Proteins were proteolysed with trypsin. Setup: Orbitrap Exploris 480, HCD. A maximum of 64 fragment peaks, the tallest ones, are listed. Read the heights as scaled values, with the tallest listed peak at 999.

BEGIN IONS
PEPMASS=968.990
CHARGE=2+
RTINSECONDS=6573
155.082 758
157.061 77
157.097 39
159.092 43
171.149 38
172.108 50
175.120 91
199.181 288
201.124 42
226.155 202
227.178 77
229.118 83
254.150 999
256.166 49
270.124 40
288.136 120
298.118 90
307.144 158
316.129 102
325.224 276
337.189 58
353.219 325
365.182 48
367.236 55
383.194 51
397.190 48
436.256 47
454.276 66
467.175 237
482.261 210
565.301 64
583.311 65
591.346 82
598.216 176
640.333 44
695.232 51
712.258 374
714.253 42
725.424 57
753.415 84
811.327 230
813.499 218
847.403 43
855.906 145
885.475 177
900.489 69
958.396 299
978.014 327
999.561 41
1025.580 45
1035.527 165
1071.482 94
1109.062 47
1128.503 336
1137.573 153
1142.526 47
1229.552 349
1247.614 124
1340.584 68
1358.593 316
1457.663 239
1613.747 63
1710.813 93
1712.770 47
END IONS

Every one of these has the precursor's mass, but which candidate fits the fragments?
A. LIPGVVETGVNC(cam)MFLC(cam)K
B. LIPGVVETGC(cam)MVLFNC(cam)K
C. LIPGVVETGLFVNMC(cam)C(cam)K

C, i.e. LIPGVVETGLFVNMC(cam)C(cam)K.

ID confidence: 99%
Ion assignments: 199.181 [a2], 227.178 [b2], 254.150 [int. PGV], 256.166 [int. GVV], 307.144 [y2], 353.219 [int. PGVV], 367.236 [int. IPGV], 467.175 [y3], 482.261 [int. PGVVE], 583.311 [int. PGVVET], 598.216 [y4], 695.232 [y5-NH3], 712.258 [y5], 811.327 [y6], 855.906 [y15^2+], 958.396 [y7], 1071.482 [y8], 1128.503 [y9], 1229.552 [y10], 1340.584 [y11-H2O], 1358.593 [y11], 1457.663 [y12], 1613.747 [y14], 1710.813 [y15]